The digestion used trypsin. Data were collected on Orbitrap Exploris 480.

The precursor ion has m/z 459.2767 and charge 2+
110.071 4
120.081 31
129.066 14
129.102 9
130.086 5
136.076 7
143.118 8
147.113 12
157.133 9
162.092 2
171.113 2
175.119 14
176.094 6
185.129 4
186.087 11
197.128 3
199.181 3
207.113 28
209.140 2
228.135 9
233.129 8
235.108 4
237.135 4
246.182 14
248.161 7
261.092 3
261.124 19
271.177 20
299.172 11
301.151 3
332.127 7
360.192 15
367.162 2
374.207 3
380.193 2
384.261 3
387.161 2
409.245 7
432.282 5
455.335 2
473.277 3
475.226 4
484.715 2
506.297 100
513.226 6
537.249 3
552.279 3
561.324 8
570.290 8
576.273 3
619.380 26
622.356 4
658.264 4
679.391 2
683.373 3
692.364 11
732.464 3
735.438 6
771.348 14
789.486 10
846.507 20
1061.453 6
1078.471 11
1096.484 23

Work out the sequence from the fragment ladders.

Neutral mass 916.539 Da (precursor m/z 459.2767, 2+).

y fragments, read from the C-terminus, starting with one water and one proton (19.018):
y1 147.113: +128.095 = K
y2 246.182: +99.069 = V
y3 409.245: +163.063 = Y
y4 506.297: +97.052 = P
y5 619.380: +113.083 = L/I
y6 732.464: +113.084 = L/I
y7 789.486: +57.022 = G
y8 846.507: +57.021 = G
How far from the last y ion to MH+? 71.04 = A

b series, N-terminal residue first, counted from a proton (1.007):
b 129.066: +128.059 = possibly Q, or A + G (order not shown)
b 186.087: +57.021 = G
b 299.172: +113.085 = L/I

The match is AGGLIPYVK (calculated mass 916.538 Da). These steps cannot tell L from I.

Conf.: near certain, 99%
Explained peaks: 129.066 [b2], 129.102 [y1-H2O], 130.086 [y1-NH3], 136.076 [Y immonium], 147.113 [y1], 186.087 [b3], 228.135 [GGL internal], 246.182 [y2], 271.177 [a4], 299.172 [b4], 360.192 [PYV internal], 374.207 [IPY internal], 409.245 [y3], 473.277 [IPYV internal], 506.297 [y4], 619.380 [y5], 732.464 [y6], 789.486 [y7], 846.507 [y8]